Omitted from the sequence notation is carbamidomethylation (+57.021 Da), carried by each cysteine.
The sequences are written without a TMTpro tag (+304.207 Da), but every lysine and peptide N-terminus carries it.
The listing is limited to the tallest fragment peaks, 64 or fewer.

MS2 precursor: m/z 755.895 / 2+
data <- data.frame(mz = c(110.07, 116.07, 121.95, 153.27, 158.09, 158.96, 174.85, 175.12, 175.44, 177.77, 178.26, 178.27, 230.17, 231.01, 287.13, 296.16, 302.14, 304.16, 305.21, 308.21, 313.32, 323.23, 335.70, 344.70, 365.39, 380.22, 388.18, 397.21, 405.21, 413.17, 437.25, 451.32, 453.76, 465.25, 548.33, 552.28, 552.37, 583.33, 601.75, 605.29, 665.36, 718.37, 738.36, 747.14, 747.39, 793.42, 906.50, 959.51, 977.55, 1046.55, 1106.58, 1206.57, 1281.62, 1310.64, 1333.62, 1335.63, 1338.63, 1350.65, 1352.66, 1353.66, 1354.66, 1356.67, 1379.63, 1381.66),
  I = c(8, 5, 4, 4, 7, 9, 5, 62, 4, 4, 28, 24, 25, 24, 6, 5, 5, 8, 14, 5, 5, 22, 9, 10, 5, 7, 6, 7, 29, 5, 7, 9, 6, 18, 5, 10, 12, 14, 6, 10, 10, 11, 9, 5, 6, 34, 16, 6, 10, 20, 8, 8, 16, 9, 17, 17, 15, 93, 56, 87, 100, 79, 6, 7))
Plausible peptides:
1) CSLQLAETER: 0.99
Bonds covered: 9 of 9
Protein match: Arginine-hydroxylase NDUFAF5, mitochondrial (Ndufaf5, A2APY7)
Species: Mus musculus
Order not shown by the fragments: none
Marked peaks:
ion	m/z
y1	175.12
y2	304.16
y3	405.21
y5	605.29
y6	718.37
y8	959.51
y9	1046.55
b1	465.25
b2	552.28
b3	665.36
b4	793.42
b5	906.50
b6	977.55
b7	1106.58
y1-NH3	158.09
y2-NH3	287.13
y3-NH3	388.18
a1	437.25
prec-NH3^2+	747.39
int(AET)	302.14
cleaved tag	305.21

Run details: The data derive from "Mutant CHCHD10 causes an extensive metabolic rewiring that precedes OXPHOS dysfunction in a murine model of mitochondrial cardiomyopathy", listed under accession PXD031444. The sample was sourced from Mus musculus. Sample conditions: material: heart. Enzyme: trypsin. Precursors were fragmented using HCD; instrument: Orbitrap Fusion Lumos.